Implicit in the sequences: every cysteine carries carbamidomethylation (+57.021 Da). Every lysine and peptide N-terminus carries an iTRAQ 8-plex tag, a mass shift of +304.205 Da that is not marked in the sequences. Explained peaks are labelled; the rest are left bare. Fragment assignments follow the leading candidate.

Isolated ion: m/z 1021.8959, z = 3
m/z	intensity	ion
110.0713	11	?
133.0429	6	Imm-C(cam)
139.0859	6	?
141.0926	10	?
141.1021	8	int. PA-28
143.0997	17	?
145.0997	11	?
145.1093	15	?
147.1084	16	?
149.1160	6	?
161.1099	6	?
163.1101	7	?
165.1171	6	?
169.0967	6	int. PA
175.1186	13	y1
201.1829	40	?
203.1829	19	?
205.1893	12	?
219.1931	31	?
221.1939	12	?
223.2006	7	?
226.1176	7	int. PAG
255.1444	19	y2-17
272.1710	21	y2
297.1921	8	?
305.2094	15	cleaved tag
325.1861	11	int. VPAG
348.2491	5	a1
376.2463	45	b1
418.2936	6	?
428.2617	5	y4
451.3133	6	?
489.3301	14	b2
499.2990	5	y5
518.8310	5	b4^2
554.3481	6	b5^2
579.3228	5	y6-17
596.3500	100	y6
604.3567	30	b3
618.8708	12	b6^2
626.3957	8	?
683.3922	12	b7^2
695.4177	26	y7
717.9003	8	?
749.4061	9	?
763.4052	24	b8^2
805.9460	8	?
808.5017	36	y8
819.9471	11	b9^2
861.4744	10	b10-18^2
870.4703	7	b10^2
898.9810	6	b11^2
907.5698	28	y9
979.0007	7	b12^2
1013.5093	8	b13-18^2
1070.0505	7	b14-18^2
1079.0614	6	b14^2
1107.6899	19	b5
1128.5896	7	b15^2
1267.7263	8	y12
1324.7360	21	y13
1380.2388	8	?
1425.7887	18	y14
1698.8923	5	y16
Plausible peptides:
1) AIDKAEECLTGCSLVLVPAGVPR - 99%
Mods: only the fixed ones | Formula: C119[13C]14H227N35[15N]2O40S2 | Calculated mass: 3062.6718 Da | Matched intensity: 68% | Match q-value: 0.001 | Protein match: malate dehydrogenase (PCOR1329_LOCUS30195, A0ABN9SJY1) | Observed mass: 3062.666 Da | Stretches of unproven order: S13-L14, G20-V21

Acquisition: Biological source: Prorocentrum donghaiense. Sample details: material: cells; medium: K medium in filtered seawater (30 psu); itraq mix: 19, 22, 25 and 28 °C, two biological replicates each. The peptides come from proteins digested with trypsin. Instrument used: Q Exactive. Fragmentation used: HCD.